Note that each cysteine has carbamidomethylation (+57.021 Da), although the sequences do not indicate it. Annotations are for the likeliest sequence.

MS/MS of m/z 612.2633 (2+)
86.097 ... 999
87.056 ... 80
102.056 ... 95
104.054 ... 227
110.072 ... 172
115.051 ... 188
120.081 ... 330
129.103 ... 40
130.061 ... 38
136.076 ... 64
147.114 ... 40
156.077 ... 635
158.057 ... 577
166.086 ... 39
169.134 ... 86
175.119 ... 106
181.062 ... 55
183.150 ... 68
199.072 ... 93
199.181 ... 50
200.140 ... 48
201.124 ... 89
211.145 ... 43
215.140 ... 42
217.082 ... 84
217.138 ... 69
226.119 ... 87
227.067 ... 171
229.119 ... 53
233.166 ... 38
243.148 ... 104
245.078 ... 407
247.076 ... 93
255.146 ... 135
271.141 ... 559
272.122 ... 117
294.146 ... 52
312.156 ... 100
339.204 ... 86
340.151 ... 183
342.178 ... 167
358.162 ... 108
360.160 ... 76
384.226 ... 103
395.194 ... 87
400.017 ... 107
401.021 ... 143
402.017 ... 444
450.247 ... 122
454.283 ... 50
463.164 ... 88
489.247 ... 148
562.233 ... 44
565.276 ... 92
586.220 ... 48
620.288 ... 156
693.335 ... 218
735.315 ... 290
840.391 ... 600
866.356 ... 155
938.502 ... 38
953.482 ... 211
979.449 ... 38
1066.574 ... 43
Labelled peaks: y1 = 156.077 | y2 = 255.146 | y3 = 342.178 | y4 = 489.247 | y5 = 620.288 | y6 = 735.315 | y7 = 866.356 | y8 = 979.449 | b2 = 245.078 | b3 = 358.162 | b2-H2O = 227.067 | b3-H2O = 340.151 | b5-H2O = 586.220 | a1 = 102.056 | a2 = 217.082 | int(DL-CO) = 201.124 | int(DL) = 229.119 | int(MD) = 247.076 | int(DLM) = 360.160 | Imm-L/I = 86.097 | Imm-M = 104.054 | Imm-H = 110.072 | Imm-F = 120.081
Best hit: EDLMDMFSVH (almost certain, 99%)
Precursor mass error: +10.0 ppm
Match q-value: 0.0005
Cleavage: one end was not made by the enzyme
Residues the ladder does not order: E1-D2

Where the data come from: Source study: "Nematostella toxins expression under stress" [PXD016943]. The biological material was derived from Nematostella vectensis. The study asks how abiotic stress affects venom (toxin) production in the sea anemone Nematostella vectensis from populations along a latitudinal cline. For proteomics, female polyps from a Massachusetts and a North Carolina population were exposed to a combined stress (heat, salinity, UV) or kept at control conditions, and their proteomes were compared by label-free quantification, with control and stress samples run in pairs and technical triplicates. Sample details: material: whole polyps (3 females pooled); strain: North Carolina population; treatment: control (20 °C, normal conditions). Digestion of the proteins employed trypsin. Instrument = Q Exactive; fragmentation = HCD.